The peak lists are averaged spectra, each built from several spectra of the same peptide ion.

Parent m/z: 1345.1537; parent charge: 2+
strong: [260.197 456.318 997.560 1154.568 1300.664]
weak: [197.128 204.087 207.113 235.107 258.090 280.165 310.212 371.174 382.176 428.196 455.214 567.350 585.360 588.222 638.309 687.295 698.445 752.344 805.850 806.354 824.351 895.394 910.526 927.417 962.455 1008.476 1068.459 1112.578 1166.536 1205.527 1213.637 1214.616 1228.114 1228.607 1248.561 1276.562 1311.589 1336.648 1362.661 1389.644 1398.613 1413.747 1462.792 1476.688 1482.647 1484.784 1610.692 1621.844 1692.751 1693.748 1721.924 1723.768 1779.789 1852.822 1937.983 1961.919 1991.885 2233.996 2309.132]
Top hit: AYFPC(cam)IGC(cam)VHAISTDSPDLEPVLK (99%)
Modifications: carbamidomethylation on C5 and carbamidomethylation on C8
Elemental formula: C120H185N29O37S2
Matched intensity: 74%
Cleavages seen: 15 of 23
Protein: Kininogen-1 (Kng1, O08677)
Location: 137-160
Protein's organism: Mus musculus
Ion assignments: 197.128 (internal PV), 207.113 (a2), 235.107 (b2), 258.090 (internal PC(cam)), 260.197 (y2), 310.212 (internal PVL), 371.174 (internal PC(cam)I), 382.176 (b3), 428.196 (internal PC(cam)IG), 455.214 (internal PDLE), 456.318 (y4), 567.350 (y5-H2O), 585.360 (y5), 588.222 (internal PC(cam)IGC(cam)), 687.295 (internal PC(cam)IGC(cam)V), 698.445 (y6), 752.344 (b6), 910.526 (y8), 997.560 (y9), 1068.459 (b9), 1112.578 (y10), 1154.568 (y21 2+), 1205.527 (b10), 1213.637 (y11), 1228.114 (y22 2+), 1228.607 (y22 2+ isotope), 1248.561 (a11), 1276.562 (b11), 1300.664 (y12), 1336.648 (prec-NH3 2+), 1389.644 (b12), 1413.747 (y13), 1476.688 (b13), 1484.784 (y14), 1621.844 (y15), 1692.751 (b15), 1693.748 (b15 isotope), 1779.789 (b16), 2233.996 (b20)

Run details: The origin of the sample is Mus musculus. Fragmentation | HCD.